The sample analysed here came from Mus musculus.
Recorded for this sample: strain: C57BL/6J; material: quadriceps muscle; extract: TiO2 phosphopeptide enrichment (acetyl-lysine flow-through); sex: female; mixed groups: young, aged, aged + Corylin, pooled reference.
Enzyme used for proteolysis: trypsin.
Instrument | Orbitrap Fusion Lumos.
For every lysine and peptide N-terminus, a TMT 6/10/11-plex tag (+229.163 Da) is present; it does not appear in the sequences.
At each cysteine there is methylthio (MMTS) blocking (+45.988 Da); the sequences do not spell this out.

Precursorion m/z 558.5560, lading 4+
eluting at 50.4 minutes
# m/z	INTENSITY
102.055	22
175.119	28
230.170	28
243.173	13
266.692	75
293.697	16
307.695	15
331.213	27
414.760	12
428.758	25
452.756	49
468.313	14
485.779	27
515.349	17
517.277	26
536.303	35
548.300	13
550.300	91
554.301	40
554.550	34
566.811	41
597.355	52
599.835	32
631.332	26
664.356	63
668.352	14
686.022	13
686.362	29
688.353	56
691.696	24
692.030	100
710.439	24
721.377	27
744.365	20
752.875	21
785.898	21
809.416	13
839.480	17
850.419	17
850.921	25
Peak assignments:
- 175.119: y(1) +R
- 266.692: y(2)(2+) +K
- 331.213: y(3)(2+) +Q[Deamidated]
- 452.756: y(5)(2+) +NE
- 517.277: y(6)(2+) +E
- 566.811: y(7)(2+) +V
- 631.332: y(8)(2+) +E
- 688.353: y(9)(2+) +N
- 752.875: y(10)(2+) +E
- 809.416: y(11)(2+) +L
- 243.173: b(2)(2+) +VR
- 307.695: b(3)(2+) +E
- 428.758: b(5)(2+) +LE
- 485.779: b(6)(2+) +N
- 550.300: b(7)(2+) +E
- 599.835: b(8)(2+) +V
- 664.356: b(9)(2+) +E
- 721.377: b(10)(2+) +N
- 785.898: b(11)(2+) +E
- 850.419: b(12)(2+) +Q[Deamidated]
- 686.362: b(13)(3+) +K
- 515.349: y(2)-NH3
- 744.365: y(10)-NH3(2+)
- 468.313: b(2)-NH3
- 597.355: b(3)-NH3
- 710.439: b(4)-NH3
- 839.480: b(5)-NH3
- 554.301: prec-NH3(4+)
- 102.055: immonium E
- 230.170: whole tag
- 554.550: prec-NH3(4+) M+1
- 850.921: b(12)(2+) M+1
Peptide candidates:
1) VRELENEVENEQ[Deamidated]KR (prob. 98%)
Calculated mass: 2230.1959 Da | Error: -0.5 ppm | Share of listed intensity explained: 82% | Bond coverage: 12 of 13 | Protein: Myosin-4 (Myh4, Q5SX39) | Organism: Mus musculus | Order not fixed by the main ion series: V1-R2